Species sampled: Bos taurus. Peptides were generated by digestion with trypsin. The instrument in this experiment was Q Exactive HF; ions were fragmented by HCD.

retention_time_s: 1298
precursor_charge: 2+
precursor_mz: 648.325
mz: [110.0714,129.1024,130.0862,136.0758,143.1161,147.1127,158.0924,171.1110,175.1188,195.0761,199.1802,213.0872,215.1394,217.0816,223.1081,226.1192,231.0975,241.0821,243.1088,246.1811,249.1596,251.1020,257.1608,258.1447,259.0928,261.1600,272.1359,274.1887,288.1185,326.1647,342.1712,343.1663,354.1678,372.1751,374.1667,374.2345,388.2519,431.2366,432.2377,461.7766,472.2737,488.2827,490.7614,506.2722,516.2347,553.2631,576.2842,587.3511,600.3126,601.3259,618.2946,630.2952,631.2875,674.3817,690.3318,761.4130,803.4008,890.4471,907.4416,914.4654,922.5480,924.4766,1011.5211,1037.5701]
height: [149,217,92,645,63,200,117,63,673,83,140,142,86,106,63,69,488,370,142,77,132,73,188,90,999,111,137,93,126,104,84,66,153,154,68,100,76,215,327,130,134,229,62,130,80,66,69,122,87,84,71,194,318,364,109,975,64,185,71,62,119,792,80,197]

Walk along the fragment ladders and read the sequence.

A precursor at m/z 648.325 with charge 2+ means a neutral mass of 1294.635 Da.

Take water plus a proton (19.018) as the start and read the y series from the C-terminus:
y1 147.1127: +128.0949 = K
y2 246.1811: +99.0684 = V
y4 488.2827: +242.1016 = possibly N + Q (order not shown)
y5 587.3511: +99.0684 = V
y6 674.3817: +87.0306 = S
y7 761.4130: +87.0313 = S
y8 924.4766: +163.0636 = Y
y9 1037.5701: +113.0935 = L/I
What remains between the final y ion and the whole peptide (MH+)? 258.07 = possibly E + E

b series, N-terminal residue first, counted from a proton (1.007):
b2 259.0928: +258.0855 = possibly E + E
b3 372.1751: +113.0823 = L/I

From these steps alone: [258.0855 Da]LYSSV[242.1016 Da]VK. Leu and Ile weigh the same, so both are written L.

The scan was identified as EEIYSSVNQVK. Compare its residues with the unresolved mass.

- EE: calculated 258.085, observed 258.0855
- NQ: calculated 242.102, observed 242.1016
Whole peptide: calculated 1294.640 Da, measured 1294.635.

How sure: almost certain, 99%
Explained peaks:
147.1127  y1
246.1811  y2
488.2827  y4
587.3511  y5
674.3817  y6
761.4130  y7
924.4766  y8
1037.5701  y9
259.0928  b2
372.1751  b3
129.1024  y1-H2O
130.0862  y1-NH3
241.0821  b2-H2O
354.1678  b3-H2O
231.0975  a2
223.1081  int YS-CO
243.1088  int NQ
251.1020  int YS
136.0758  Imm-Y